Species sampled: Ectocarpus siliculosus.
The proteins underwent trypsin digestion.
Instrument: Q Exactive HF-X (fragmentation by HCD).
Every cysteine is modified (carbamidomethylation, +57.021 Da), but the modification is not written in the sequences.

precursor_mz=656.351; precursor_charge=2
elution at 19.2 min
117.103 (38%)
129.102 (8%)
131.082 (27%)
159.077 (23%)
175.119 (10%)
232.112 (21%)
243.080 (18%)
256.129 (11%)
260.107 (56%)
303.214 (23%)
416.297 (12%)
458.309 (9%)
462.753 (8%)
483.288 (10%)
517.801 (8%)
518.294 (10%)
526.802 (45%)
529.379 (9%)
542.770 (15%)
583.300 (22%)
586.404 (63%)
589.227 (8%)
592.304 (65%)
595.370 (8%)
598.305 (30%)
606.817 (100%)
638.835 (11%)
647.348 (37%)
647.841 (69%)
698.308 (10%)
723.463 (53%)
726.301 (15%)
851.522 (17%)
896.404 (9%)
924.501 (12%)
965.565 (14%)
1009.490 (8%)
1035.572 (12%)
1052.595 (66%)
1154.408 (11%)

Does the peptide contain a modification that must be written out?
No, there is none to report.

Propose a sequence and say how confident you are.
VCSNQHGLIRK (high)

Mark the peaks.
y2 +RK at 303.214, y3 +I at 416.297, y4 +L at 529.379, y5 +G at 586.404, y6 +H at 723.463, y7 +Q at 851.522, y8 +N at 965.565, y8(2+) at 483.288, y9 +S at 1052.595, y9(2+) at 526.802, y10(2+) +C at 606.817, b2 +VC at 260.107, b6 at 726.301, b8 +GL at 896.404, b9 +I at 1009.490, b10(2+) +R at 583.300, y1-H2O at 129.102, y9-NH3 at 1035.572, y9-H2O(2+) at 517.801, y9-NH3(2+) at 518.294, y10-NH3(2+) at 598.305, a2 at 232.112, a6 at 698.308, prec-H2O(2+) at 647.348, prec-NH3(2+) at 647.841

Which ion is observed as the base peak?
The peak at m/z 606.817 is y10(2+): the last 10 residues (CSNQHGLIRK), charge 2+.

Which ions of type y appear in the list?
y2, y3, y4, y5, y6, y7, y8, y9 and y10.

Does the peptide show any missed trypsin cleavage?
1 left uncut: after R10.

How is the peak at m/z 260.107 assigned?
What appears at m/z 260.107 is b2, namely the first 2 residues (VC), charge 1+.